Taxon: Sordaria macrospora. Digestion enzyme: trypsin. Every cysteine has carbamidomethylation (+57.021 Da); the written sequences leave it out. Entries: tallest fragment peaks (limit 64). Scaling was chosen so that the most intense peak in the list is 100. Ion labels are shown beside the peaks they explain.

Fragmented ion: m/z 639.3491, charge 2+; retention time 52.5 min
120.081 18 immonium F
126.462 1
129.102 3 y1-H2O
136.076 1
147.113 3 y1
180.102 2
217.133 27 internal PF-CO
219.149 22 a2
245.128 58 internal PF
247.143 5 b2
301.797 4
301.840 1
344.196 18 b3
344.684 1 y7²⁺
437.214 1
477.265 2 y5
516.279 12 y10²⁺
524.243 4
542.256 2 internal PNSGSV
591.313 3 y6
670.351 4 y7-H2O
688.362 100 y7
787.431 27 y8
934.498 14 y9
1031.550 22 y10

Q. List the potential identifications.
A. FVPFVPNSGSVK [99%]

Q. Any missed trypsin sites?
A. No.

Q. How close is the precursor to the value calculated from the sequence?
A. With a calculated m/z of 639.3481, the error comes to +1.6 ppm.